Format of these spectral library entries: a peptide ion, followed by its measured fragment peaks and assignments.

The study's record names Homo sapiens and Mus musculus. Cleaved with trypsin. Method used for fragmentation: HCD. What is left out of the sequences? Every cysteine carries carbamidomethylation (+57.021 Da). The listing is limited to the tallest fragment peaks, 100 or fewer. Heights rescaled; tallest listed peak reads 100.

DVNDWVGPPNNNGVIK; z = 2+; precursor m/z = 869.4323
[1009.543:100] (y10)
[952.522:56] (y9)
[444.173:45] (b4)
[187.108:38] (a2)
[215.103:33] (b2)
[1108.614:31] (y11)
[159.092:24] (immonium W)
[416.157:21] (int(NDW))
[630.251:20] (b5)
[992.515:17] (y10-NH3)
[329.145:16] (b3)
[602.259:16] (a5)
[230.077:15] (int(ND))
[147.113:14] (y1)
[585.231:11]
[129.102:11] (y1-H2O)
[855.467:10] (y8)
[693.331:10]
[302.114:10] (int(DW))
[260.198:9] (y2)
[935.495:9] (y9-NH3)
[120.081:9]
[498.213:9]
[470.203:9]
[733.325:8]
[515.225:7] (int(VNDW))
[644.372:7] (y6)
[130.086:7] (y1-NH3)
[531.182:7]
[416.284:6] (y4)
[476.762:6] (y9++)
[399.131:6]
[991.526:6]
[401.180:6] (int(DWV))
[806.412:6]
[530.326:6] (y5)
[110.071:6]
[613.223:5] (b5-NH3)
[716.297:5]
[356.159:5]
[388.163:5]
[856.454:5]
[750.358:5]
[112.173:4]
[127.087:3] (int(GP-CO))
[863.435:3]
[258.161:3] (int(WV-CO))
[846.405:3]
[130.065:3]
[298.099:3]
[309.156:3] (int(PPN))
[729.318:3] (b6)
[1294.682:3] (y12)
[634.261:3]
[274.091:3]
[684.297:3]
[101.071:3]
[426.159:3] (b4-H2O)
[567.218:3]
[706.323:3]
[1091.575:3] (y11-NH3)
[274.118:3] (int(DW-CO))
[286.156:3] (int(WV))
[423.198:3] (int(PPNN))
[501.192:3]
[328.164:3]
[786.343:3] (b7)
[202.083:2] (int(ND-CO))
[155.081:2] (int(GP))
[427.146:2] (b4-NH3)
[758.414:2] (y7)
[666.342:2]
[136.076:2]
[824.426:2]
[751.348:2]
[369.137:2]
[339.128:2]
[586.225:2]
[712.303:2] (b6-NH3)
[112.166:2]
[934.498:2]
[387.150:2]
[175.119:2]
[234.123:2]
[371.135:2]
[665.336:2]
[927.397:2]
[975.485:2]
[627.342:2] (y6-NH3)
[577.241:2]
[112.284:2]
[560.211:2]
[105.837:2]
[715.314:2]
[357.139:2]
[676.300:2]
[242.113:2]
[732.349:2]
[683.312:2]
[242.186:2] (y2-H2O)
Estimated confidence: high